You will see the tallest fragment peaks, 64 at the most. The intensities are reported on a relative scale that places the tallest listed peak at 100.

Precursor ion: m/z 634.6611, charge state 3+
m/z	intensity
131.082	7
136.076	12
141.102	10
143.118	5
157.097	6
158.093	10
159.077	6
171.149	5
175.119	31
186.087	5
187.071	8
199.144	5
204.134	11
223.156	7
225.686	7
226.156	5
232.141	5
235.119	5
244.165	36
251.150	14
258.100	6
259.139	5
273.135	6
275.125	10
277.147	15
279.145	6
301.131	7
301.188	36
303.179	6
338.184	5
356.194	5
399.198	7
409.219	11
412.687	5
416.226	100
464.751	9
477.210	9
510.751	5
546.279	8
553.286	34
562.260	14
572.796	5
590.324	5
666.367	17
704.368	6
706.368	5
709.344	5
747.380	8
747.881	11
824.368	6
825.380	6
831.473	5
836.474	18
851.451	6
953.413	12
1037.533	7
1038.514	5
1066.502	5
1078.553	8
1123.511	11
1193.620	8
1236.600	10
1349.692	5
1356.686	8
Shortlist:
1. [Carbamidomethyl]-TLHHYDEIGLLHPSGR (fairly high, 85%)
2. none of these (very low, 15%)
Elemental formula: C84H128N26O25 | Calculated mass: 1900.9544 Da | Matched intensity: 70% | Bond coverage: 13 of 15 | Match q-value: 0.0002 | Stretches of unproven order: L2-H3, P13-S14
Marked peaks:
ion	m/z
y1	175.119
y2	232.141
y4	416.226
y5	553.286
y5(2+)	277.147
y6	666.367
y8	836.474
y11	1193.620
y12	1356.686
y13(2+)	747.380
b1	159.077
b3	409.219
b4	546.279
b5	709.344
b6	824.368
b6(2+)	412.687
b7	953.413
b7(2+)	477.210
b8	1066.502
b9	1123.511
b9(2+)	562.260
b10	1236.600
b11	1349.692
y1-NH3	158.093
y4-NH3	399.198
a1	131.082
a2	244.165
internal LH-CO	223.156
internal HP	235.119
internal LH	251.150
internal HY-CO	273.135
internal HH	275.125
internal HY	301.131
Imm-Y	136.076
y13(2+) M+1	747.881

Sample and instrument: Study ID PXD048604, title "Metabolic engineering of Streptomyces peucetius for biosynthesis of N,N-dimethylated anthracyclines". The origin of the sample is Streptomyces peucetius subsp. caesius. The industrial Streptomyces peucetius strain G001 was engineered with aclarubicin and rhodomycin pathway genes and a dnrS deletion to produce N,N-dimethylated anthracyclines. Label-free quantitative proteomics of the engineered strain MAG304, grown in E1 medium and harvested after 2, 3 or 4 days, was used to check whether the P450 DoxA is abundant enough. For digestion, trypsin was used. Spectra were acquired by HCD fragmentation; the instrument was Q Exactive HF.